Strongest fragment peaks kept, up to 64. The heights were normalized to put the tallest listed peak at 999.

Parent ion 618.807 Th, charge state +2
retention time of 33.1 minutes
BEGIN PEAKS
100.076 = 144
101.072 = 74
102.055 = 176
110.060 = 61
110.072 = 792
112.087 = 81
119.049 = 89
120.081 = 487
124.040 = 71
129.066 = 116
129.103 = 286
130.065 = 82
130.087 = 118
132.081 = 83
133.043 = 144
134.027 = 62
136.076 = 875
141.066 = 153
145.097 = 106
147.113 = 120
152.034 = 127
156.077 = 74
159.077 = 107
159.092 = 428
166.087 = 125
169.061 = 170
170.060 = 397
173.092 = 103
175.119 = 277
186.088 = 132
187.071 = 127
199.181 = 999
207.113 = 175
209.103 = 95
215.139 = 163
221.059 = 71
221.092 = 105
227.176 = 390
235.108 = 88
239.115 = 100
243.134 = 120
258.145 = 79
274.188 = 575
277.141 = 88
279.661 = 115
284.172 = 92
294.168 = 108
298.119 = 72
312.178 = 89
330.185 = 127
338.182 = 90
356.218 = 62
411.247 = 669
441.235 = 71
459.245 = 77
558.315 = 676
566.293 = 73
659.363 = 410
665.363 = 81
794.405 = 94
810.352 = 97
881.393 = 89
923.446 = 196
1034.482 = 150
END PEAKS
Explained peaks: 199.18: a2 | 110.07: immonium H | 558.32: y4 | 411.25: y3 | 274.19: y2 | 120.08: immonium F | 659.36: y5 | 227.18: b2 | 102.06: immonium E | 215.14: internal LE-CO | 100.08: y1-H2O | 330.19: y5++ | 243.13: internal LE | 294.17: internal HR | 810.35: y6 | 881.39: y7 | 112.09: immonium R-NH3 | 441.24: internal FHR | 356.22: b3
ID: LLEAC[Trioxidation]TFHRV (very likely)
Monoisotopic mass: 1235.5969 Da
Cleavages seen: 7 of 9
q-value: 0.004
Residues the ladder does not order: R9-V10

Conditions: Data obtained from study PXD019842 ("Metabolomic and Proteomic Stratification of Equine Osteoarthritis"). Organism of origin: Equus caballus. Experimental condition: material: synovial fluid; extract: native (no depletion). Proteolytic enzyme: trypsin. Instrument for these spectra: Q Exactive.